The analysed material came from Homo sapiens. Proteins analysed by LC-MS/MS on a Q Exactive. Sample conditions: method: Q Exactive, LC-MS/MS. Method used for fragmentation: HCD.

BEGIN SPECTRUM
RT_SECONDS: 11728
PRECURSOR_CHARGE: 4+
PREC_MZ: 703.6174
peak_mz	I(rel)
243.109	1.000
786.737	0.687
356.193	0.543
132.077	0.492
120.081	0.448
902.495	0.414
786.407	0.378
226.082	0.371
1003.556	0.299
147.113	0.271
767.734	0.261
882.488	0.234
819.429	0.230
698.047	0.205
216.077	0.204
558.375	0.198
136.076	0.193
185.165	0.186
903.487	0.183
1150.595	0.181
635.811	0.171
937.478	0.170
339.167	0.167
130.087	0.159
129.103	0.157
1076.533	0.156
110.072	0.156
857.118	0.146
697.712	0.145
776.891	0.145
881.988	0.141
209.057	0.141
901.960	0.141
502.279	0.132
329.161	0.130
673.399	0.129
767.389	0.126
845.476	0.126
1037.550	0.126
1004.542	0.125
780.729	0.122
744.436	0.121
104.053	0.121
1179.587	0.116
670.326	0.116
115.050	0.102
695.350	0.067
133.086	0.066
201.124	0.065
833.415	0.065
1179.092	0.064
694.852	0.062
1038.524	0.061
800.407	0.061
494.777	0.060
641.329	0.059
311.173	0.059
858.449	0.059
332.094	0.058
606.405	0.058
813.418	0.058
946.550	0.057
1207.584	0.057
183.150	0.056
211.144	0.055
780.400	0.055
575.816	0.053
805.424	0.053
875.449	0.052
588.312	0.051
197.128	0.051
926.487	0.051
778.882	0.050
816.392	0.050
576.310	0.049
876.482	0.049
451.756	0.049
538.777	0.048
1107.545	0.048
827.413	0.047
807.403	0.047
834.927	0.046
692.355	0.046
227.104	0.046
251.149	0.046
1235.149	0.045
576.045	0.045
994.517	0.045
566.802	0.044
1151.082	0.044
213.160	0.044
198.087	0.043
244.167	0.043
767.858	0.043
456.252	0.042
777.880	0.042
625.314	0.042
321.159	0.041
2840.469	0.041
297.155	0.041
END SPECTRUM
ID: NQLVGPESIAHIGDVMFTGTADGRVVK (confidence 0.99)
Formula: C122H199N35O39S
Bonds covered: 17 of 26
From protein: Adipocyte plasma membrane-associated protein (APMAP, Q9HDC9)
Position in protein: 97-123
Peak labels:
  147.113 y1
  558.375 y5
  673.399 y6
  744.436 y7
  845.476 y8
  902.495 y9
  451.756 y9^2
  1003.556 y10
  502.279 y10^2
  575.816 y11^2
  641.329 y12^2
  776.891 y15^2
  901.960 y17^2
  937.478 y18^2
  625.314 y18^3
  1037.550 y20^2
  1150.595 y22^2
  767.389 y22^3
  1179.092 y23^2
  786.407 y23^3
  819.429 y24^3
  857.118 y25^3
  243.109 b2
  356.193 b3
  129.103 y1-18
  130.087 y1-17
  566.802 y11-18^2
  226.082 b2-17
  339.167 b3-17
  807.403 b8-18
  185.165 internal LV-28
  201.124 internal SI
  213.160 internal LV
  227.104 internal PE
  251.149 internal HI
  104.053 immonium M
  110.072 immonium H
  120.081 immonium F
  786.737 y23^3+i
  1179.587 y23^2+i